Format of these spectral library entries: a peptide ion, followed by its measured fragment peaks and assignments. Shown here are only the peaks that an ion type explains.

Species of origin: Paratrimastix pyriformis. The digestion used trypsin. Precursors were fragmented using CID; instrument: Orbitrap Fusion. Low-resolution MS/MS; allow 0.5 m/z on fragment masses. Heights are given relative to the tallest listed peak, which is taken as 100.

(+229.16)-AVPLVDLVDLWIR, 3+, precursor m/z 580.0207
[288.31, 18.0] y(2)+
[400.27, 17.2] b(2)+
[413.04, 28.1] b(6)++
[469.25, 92.5] a(3)+ or b(7)++
[474.30, 57.5] y(3)+
[475.26, 10.4] y(3)+ 13C
[518.88, 100.0] b(8)++
[587.38, 17.3] y(4)+
[610.42, 11.4] b(4)+
[632.71, 36.1] b(10)++
[702.43, 82.0] y(5)+
[725.86, 49.0] b(11)++
[801.24, 46.1] y(6)+
[914.65, 9.0] y(7)+
Confidence: confident, 99%